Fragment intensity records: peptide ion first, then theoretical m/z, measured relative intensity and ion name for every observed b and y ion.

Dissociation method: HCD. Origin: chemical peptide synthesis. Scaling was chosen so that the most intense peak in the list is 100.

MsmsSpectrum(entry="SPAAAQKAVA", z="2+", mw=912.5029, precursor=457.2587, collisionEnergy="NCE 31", peakList=[(185.092,100,"b_2"),(189.123,21,"y_2"),(256.129,64,"b_3"),(363.201,29,"b_8++"),(587.351,30,"y_6"),(658.388,48,"y_7"),(725.394,25,"b_8"),(729.425,37,"y_8")])

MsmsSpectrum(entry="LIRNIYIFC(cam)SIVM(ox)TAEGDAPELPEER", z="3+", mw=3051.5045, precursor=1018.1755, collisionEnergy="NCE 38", peakList=[(175.119,85,"y_1"),(227.175,11,"b_2"),(249.163,16,"b_4++"),(304.162,61,"y_2"),(497.319,10,"b_4"),(530.257,100,"y_4"),(610.404,19,"b_5"),(643.341,58,"y_5"),(772.384,12,"y_6"),(773.467,49,"b_6"),(869.436,67,"y_7"),(886.551,59,"b_7"),(940.473,100,"y_8"),(1033.619,19,"b_8"),(1055.500,10,"y_9"),(1112.522,31,"y_10"),(1241.564,20,"y_11"),(1280.682,27,"b_10"),(1312.602,17,"y_12"),(1393.766,15,"b_11"),(1413.649,15,"y_13"),(1413.676,15,"y_24++"),(1492.834,11,"b_12")])

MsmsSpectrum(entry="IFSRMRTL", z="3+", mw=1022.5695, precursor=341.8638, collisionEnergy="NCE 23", peakList=[(132.102,2,"y_1"),(261.160,1,"b_2"),(382.216,18,"y_6++"),(389.251,1,"y_3"),(446.745,2,"b_7++"),(455.750,100,"y_7++"),(520.291,1,"y_4")])